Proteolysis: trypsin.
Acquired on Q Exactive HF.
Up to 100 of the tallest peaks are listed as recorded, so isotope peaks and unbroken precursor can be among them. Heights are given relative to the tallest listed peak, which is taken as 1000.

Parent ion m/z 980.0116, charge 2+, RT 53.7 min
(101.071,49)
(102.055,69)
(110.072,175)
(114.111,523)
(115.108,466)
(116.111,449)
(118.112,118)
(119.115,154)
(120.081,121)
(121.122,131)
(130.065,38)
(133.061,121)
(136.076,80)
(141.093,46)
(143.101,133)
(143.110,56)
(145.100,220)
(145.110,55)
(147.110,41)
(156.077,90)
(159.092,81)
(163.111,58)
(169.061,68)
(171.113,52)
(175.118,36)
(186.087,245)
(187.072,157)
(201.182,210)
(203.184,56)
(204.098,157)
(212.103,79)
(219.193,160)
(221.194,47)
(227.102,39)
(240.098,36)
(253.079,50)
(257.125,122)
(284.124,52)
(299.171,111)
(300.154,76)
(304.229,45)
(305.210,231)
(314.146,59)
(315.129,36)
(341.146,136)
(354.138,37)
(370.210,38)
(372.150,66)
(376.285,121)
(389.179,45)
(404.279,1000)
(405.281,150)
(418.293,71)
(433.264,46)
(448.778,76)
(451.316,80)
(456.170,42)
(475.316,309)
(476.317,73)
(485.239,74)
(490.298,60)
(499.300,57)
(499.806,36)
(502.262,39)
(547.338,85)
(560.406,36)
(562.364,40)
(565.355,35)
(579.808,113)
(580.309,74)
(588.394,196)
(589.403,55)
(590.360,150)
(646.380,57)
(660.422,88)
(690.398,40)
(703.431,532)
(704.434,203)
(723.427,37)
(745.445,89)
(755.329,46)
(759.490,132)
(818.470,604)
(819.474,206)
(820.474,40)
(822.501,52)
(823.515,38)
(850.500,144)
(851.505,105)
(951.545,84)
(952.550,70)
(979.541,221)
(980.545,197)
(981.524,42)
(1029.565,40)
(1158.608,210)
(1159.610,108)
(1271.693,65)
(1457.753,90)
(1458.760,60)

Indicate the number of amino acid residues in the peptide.
15 residues long.

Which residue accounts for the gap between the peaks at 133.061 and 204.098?
Between the peaks lies a gap of 71.037, matching alanine (A), for which the residue mass is 71.037.

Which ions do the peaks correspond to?
mz,ion
133.061,y1+ +N
204.098,y2+ +A
389.179,y4+ +GQ
502.262,y5+ +I
404.279,b1+ +[iTRAQ8plex]-V
590.360,b2+ +W
818.470,b4+ +LD
1029.565,b6+ +PN
1158.608,b7+ +E
1271.693,b8+ +I
1457.753,b10+ +GE
186.087,y2-H2O+
187.072,y2-NH3+
314.146,y3-H2O+
315.129,y3-NH3+
372.150,y4-NH3+
485.239,y5-NH3+
376.285,a1+
562.364,a2+
257.125,int GQA
299.171,int IGQ
300.154,int EIG
341.146,int PNE
370.210,int IGQA
456.170,int DPNE
101.071,immonium Q
102.055,immonium E
159.092,immonium W
305.210,cleaved tag
114.111,reporter ion
115.108,reporter ion
116.111,reporter ion
118.112,reporter ion
119.115,reporter ion
121.122,reporter ion
405.281,b1+ 13C
819.474,b4+ 13C
820.474,b4+ 13C2
1159.610,b7+ 13C
1458.760,b10+ 13C

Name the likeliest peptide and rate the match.
1. [iTRAQ8plex]-VWLDPNEIGEIGQAN (prob. 99%)

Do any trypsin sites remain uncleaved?
No.

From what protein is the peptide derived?
Ribosomal protein L19 (C7M84_005140, A0A423TID6), residues 22 to 36.

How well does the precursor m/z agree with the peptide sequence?
Error in ppm: +1.8 (calculated m/z 980.0099).

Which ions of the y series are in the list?
y1, y2, y4 and y5.